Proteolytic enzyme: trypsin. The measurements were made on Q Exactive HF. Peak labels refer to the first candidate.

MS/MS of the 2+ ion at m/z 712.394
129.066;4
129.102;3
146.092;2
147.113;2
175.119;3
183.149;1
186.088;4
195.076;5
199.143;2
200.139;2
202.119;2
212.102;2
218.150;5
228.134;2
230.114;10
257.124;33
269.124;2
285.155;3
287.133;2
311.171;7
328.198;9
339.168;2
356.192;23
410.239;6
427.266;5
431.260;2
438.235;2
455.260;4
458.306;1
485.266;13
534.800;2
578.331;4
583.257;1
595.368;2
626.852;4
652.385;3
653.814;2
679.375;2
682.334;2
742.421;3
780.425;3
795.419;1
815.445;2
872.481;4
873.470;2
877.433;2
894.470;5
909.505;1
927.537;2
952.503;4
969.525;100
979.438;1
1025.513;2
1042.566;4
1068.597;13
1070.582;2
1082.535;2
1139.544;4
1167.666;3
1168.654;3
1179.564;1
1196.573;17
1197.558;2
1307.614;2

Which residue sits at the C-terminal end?
R (arginine).

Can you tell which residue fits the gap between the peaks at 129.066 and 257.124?
The separation is 128.058, consistent with glutamine (Q) at residue mass 128.059.

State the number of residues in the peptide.
It has 14 residues.

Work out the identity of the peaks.
175.119 = y1 +R, 458.306 = y4 +AVL, 595.368 = y5 +H, 652.385 = y6 +G, 815.445 = y7 +Y, 872.481 = y8 +G, 969.525 = y9 +P, 485.266 = y9++, 1068.597 = y10 +V, 534.800 = y10++, 1167.666 = y11 +V, 129.066 = b2 +AG, 257.124 = b3 +Q, 356.192 = b4 +V, 455.260 = b5 +V, 952.503 = y9-NH3, 339.168 = b4-NH3, 438.235 = b5-NH3, 328.198 = a4, 427.266 = a5, 186.088 = int. GQ, 199.143 = int. VV, 200.139 = int. QV-CO, 228.134 = int. QV, 285.155 = int. GQV

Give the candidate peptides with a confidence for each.
AGQVVPGYGHAVLR
Posterior probability: 99%

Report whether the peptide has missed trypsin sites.
It has none.

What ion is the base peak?
mz=969.525; ion=y9; description=the last 9 residues (PGYGHAVLR), charge 1+

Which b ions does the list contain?
b2, b3, b4 and b5.

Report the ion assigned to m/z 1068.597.
The peak at m/z 1068.597 is assigned to y10, which represents the last 10 residues (VPGYGHAVLR), charge 1+.